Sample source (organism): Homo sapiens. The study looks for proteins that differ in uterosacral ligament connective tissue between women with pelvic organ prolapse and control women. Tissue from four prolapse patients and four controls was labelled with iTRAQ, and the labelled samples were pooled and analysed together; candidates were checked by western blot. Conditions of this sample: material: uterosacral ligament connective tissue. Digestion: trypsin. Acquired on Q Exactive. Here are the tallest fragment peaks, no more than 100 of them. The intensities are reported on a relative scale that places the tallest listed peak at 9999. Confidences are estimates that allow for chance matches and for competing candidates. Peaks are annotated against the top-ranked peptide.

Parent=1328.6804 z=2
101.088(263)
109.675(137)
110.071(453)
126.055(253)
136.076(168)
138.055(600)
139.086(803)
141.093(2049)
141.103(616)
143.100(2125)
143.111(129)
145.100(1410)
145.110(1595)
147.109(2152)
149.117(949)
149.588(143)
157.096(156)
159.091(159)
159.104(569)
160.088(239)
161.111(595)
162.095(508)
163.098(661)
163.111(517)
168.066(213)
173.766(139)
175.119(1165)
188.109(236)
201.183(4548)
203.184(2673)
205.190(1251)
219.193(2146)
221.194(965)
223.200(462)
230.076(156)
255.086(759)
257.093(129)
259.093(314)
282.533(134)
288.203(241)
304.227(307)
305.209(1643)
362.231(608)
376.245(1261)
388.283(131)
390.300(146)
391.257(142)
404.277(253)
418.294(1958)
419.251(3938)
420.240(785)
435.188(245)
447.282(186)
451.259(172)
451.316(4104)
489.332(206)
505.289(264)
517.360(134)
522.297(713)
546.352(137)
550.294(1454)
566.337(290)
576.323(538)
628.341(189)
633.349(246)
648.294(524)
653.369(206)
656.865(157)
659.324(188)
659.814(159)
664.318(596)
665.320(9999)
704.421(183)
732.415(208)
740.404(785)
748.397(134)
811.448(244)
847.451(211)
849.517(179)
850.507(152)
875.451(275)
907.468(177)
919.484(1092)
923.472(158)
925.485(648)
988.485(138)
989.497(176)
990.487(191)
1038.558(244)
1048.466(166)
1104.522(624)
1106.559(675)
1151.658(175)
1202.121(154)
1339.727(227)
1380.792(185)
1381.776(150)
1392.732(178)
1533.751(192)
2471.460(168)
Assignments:
305.209 → intact tag
391.257 → a(1)
419.251 → b(1)
451.316 → y(1)
522.297 → a(2)
550.294 → b(2)
566.337 → y(2)
648.294 → b(3)-NH3
653.369 → y(3)
665.320 → b(3)
740.404 → y(4)
811.448 → y(5)
875.451 → b(5)
907.468 → y(6)-H2O
925.485 → y(6)
989.497 → b(6)
1038.558 → y(7)
1104.522 → b(7)
1151.658 → y(8)
1339.727 → y(10)
Top hit: [iTRAQ8plex]-NMDPLNDNVTSLLNASSDK[iTRAQ8plex] [very high, 99%]
Calculated mass: 2655.3635 Da
Intensity explained: 37%
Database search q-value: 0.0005
Neutral mass: 2655.346 Da